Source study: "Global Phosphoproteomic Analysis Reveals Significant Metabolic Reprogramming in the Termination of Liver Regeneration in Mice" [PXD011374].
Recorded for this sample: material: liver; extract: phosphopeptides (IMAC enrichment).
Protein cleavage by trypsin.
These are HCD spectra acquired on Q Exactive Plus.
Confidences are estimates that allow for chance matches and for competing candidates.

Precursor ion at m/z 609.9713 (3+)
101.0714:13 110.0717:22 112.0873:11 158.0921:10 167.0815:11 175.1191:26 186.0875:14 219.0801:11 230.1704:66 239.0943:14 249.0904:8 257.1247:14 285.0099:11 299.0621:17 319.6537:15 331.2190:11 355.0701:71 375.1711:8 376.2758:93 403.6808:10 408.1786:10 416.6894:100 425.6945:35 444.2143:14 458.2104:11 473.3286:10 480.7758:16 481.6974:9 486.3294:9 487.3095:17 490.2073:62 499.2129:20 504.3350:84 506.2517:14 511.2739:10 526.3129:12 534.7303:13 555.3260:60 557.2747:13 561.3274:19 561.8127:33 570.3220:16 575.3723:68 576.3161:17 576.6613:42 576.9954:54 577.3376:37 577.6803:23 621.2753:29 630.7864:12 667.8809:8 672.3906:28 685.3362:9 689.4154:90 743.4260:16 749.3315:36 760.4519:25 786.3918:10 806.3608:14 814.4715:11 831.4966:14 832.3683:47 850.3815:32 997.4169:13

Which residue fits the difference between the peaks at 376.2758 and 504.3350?
The spacing comes out at 128.0592. That corresponds to glutamine (Q), residue mass 128.0586.

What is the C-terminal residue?
Lysine, symbol K.

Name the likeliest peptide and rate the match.
[TMT6plex]-EM[Oxidation]DQTM[Oxidation]AANAQK[TMT6plex] - firm, 99%

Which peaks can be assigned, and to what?
376.2758: y1, 504.3350: y2, 575.3723: y3, 689.4154: y4, 760.4519: y5, 831.4966: y6, 506.2517: b2, 621.2753: b3, 749.3315: b4, 850.3815: b5, 997.4169: b6, 487.3095: y2-NH3, 672.3906: y4-NH3, 743.4260: y5-NH3, 557.2747: b3-CH4SO, 685.3362: b4-CH4SO, 832.3683: b5-H2O, 331.2190: a1, 257.1247: int(AAN), 101.0714: Q immonium, 230.1704: cleaved tag